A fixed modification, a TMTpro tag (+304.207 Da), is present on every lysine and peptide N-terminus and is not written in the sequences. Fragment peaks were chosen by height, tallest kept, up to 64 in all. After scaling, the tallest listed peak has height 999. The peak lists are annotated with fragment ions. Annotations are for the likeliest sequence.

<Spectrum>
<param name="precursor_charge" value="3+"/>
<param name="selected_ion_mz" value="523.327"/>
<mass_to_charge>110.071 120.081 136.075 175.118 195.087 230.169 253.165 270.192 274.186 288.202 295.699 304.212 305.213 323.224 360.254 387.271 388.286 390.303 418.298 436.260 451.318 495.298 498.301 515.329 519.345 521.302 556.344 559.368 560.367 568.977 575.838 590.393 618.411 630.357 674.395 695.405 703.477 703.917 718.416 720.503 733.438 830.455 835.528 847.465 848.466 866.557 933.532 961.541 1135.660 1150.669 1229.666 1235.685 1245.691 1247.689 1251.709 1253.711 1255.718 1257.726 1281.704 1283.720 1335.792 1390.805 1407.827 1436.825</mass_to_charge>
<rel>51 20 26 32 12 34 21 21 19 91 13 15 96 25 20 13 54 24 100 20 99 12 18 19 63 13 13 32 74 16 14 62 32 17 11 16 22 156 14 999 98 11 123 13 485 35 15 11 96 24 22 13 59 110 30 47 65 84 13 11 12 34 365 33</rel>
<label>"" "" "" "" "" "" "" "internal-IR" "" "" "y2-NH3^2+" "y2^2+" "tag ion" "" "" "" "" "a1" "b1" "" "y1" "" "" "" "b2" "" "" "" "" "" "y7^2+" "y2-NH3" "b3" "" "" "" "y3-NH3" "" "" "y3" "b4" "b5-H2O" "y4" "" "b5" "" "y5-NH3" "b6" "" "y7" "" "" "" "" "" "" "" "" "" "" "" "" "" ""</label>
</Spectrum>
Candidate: LTVDDIRK
Confidence in the match: very strong, 99%
PTMs: only the fixed ones
Calculated mass: 1566.9590 Da
Explained intensity: 55%
Backbone bonds with an ion: 7 of 7
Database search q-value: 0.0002
Protein match: Glucose-6-phosphate 1-dehydrogenase X (G6pdx, Q00612)
Position in protein: 75-82
Protein's organism: Mus musculus
Observed mass: 1566.959 Da
Order taken from the database: none

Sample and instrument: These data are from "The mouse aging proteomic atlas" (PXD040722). The sample under study is from Mus musculus. The sample was digested using trypsin. Tandem mass spectra were obtained on Orbitrap Fusion Lumos.